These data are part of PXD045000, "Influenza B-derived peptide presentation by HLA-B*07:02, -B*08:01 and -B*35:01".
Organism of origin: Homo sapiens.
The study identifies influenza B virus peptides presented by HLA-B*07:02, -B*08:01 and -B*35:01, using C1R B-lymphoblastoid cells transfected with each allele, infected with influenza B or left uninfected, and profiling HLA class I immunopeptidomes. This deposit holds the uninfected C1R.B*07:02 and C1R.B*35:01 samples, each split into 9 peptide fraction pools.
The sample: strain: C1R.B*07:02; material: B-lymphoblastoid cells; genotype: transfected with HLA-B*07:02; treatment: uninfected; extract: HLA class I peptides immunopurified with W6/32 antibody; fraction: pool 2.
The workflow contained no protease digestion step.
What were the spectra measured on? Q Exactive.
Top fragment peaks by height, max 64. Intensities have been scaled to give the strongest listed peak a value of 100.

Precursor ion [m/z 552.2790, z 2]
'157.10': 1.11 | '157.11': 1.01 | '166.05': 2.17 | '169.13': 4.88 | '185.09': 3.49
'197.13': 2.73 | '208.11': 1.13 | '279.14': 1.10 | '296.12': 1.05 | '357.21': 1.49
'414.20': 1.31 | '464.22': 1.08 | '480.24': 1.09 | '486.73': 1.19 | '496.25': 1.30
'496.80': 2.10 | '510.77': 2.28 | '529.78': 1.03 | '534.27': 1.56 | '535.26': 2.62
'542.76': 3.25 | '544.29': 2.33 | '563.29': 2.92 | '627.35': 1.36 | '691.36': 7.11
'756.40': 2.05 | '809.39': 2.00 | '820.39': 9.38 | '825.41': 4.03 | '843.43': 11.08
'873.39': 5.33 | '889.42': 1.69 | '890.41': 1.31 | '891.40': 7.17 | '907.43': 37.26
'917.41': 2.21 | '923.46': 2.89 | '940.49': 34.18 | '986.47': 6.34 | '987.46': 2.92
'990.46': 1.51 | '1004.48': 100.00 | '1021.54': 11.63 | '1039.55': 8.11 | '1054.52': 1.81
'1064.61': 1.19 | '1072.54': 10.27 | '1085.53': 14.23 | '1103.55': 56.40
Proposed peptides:
1) VPSEQRQM[Oxidation]L (0.99)
Bonds covered: 7 of 8; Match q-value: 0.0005; Taxon: Homo sapiens; Neutral mass: 1102.543 Da
Matched peaks:
1004.48  y8
1103.55  precursor
907.43  y7
940.49  y8-CH4SO
843.43  y7-CH4SO
820.39  y6
691.36  y5
986.47  y8-H2O
169.13  a2
825.41  b7
185.09  int. PS
563.29  y4
987.46  y8-NH3
197.13  b2
756.40  y6-CH4SO
889.42  y7-H2O
627.35  y5-CH4SO
486.73  b8^2
157.10  int. PS-CO
279.14  y2